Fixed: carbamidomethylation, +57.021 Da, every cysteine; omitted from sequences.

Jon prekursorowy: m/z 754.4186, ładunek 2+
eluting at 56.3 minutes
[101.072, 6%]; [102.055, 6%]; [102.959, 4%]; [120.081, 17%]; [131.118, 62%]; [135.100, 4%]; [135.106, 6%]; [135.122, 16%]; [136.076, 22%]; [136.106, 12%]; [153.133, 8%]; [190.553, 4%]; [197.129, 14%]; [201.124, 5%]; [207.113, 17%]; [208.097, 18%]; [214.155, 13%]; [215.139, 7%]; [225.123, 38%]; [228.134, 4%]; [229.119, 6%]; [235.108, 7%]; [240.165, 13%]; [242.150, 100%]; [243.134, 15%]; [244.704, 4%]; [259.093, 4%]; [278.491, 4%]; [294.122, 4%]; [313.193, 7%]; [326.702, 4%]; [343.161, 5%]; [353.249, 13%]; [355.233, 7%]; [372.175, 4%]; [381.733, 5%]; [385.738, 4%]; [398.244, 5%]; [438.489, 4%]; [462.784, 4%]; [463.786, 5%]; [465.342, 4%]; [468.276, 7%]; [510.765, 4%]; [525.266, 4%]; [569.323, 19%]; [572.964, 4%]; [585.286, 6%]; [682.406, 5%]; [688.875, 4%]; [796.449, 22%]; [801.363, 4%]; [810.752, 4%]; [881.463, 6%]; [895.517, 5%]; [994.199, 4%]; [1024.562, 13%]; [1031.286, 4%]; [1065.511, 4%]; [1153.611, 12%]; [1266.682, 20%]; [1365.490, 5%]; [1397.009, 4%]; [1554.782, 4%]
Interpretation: LQLEEVNITDLSK[+6.0201], secure
Mods: a heavy SILAC label on K13
Formula: C59[13C]6H112N16O24
Calculated monoisotopic mass: 1506.8237 Da
Organism: Mus musculus
Order not shown by the fragments: L1-Q2
Peak assignments:
[101.072, 6%] immonium Q; [102.055, 6%] immonium E; [102.959, 4%] ?; [120.081, 17%] ?; [131.118, 62%] ?; [135.100, 4%] ?; [135.106, 6%] ?; [135.122, 16%] y1-H2O+; [136.076, 22%] ?; [136.106, 12%] y1-NH3+; [153.133, 8%] y1+; [190.553, 4%] ?; [197.129, 14%] int. IT-H2O; [201.124, 5%] int. LS; [207.113, 17%] ?; [208.097, 18%] ?; [214.155, 13%] a2+; [215.139, 7%] int. IT; [225.123, 38%] b2-NH3+; [228.134, 4%] int. NI; [229.119, 6%] int. EV; [235.108, 7%] ?; [240.165, 13%] y2+; [242.150, 100%] b2+; [243.134, 15%] int. LE; [244.704, 4%] ?; [259.093, 4%] int. EE; [278.491, 4%] ?; [294.122, 4%] ?; [313.193, 7%] ?; [326.702, 4%] ?; [343.161, 5%] int. EVN; [353.249, 13%] y3+; [355.233, 7%] b3+; [372.175, 4%] int. LEE; [381.733, 5%] ?; [385.738, 4%] ?; [398.244, 5%] ?; [438.489, 4%] ?; [462.784, 4%] ?; [463.786, 5%] ?; [465.342, 4%] ?; [468.276, 7%] y4+; [510.765, 4%] ?; [525.266, 4%] ?; [569.323, 19%] y5+; [572.964, 4%] ?; [585.286, 6%] ?; [682.406, 5%] y6+; [688.875, 4%] y12-H2O++; [796.449, 22%] y7+; [801.363, 4%] ?; [810.752, 4%] ?; [881.463, 6%] ?; [895.517, 5%] y8+; [994.199, 4%] ?; [1024.562, 13%] y9+; [1031.286, 4%] ?; [1065.511, 4%] ?; [1153.611, 12%] y10+; [1266.682, 20%] y11+; [1365.490, 5%] ?; [1397.009, 4%] ?; [1554.782, 4%] ?

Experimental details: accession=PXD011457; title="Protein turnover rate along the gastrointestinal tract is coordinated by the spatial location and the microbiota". Sample: Mus musculus. Sample details: treatment: germ-free. The enzyme used for digestion was trypsin. Fragmentation type: HCD.